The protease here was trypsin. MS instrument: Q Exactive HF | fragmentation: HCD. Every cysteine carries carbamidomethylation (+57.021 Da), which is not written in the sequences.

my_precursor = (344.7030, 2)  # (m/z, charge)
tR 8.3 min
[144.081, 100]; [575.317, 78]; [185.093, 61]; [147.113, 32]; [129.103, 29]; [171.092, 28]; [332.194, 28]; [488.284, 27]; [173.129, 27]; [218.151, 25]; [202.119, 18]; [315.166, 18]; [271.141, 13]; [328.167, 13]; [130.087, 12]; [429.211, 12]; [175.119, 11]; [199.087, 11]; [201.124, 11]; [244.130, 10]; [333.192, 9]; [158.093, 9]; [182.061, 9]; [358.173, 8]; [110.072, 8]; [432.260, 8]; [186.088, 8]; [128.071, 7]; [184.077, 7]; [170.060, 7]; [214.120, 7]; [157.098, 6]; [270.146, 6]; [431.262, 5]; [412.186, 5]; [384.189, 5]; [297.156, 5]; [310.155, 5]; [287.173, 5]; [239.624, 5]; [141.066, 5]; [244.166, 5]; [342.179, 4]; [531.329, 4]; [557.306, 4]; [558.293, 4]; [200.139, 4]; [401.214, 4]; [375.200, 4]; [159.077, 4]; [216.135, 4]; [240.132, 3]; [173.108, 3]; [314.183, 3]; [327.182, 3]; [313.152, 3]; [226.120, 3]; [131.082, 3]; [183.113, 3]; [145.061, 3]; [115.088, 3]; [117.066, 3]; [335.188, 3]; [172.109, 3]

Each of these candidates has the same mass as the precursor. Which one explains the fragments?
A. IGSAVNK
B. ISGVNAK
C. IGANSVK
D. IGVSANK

Choose B, ISGVNAK. b and y ions matched to peaks: 4 for A, 8 for B, 2 for C and 3 for D.

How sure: 99%
Assignments:
147.113  y1
218.151  y2
332.194  y3
431.262  y4
216.135  y4(2+)
488.284  y5
575.317  y6
201.124  b2
129.103  y1-H2O
130.087  y1-NH3
200.139  y2-H2O
314.183  y3-H2O
315.166  y3-NH3
557.306  y6-H2O
558.293  y6-NH3
183.113  b2-H2O
240.132  b3-H2O
173.129  a2
226.120  int. SGV-H2O
244.130  int. SGV
271.141  int. GVN
342.179  int. GVNA
358.173  int. SGVN